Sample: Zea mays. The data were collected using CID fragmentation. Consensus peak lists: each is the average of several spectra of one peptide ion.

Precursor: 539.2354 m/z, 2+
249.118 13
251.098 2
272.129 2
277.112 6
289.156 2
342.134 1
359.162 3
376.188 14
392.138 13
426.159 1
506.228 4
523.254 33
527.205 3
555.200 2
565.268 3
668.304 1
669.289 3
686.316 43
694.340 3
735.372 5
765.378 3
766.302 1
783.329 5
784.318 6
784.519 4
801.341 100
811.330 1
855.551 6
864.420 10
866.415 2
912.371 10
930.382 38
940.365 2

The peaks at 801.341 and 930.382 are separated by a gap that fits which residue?
The gap is 129.041, which matches glutamate (E), residue mass 129.043.

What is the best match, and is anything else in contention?
FEDYFSNR
ID confidence: 0.99

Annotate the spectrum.
249.118 a2, 272.129 y2-NH3, 277.112 b2, 289.156 y2, 359.162 y3-NH3, 376.188 y3, 392.138 b3, 426.159 DYF internal, 506.228 y4-NH3, 523.254 y4, 527.205 a4, 555.200 b4, 668.304 y5-H2O, 669.289 y5-NH3, 686.316 y5, 783.329 y6-H2O, 784.318 y6-NH3, 801.341 y6, 912.371 y7-H2O, 930.382 y7

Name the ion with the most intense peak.
The peak at m/z 801.341 is assigned to y6, which represents the last 6 residues (DYFSNR), charge 1+.

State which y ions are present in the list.
y2, y3, y4, y5, y6 and y7.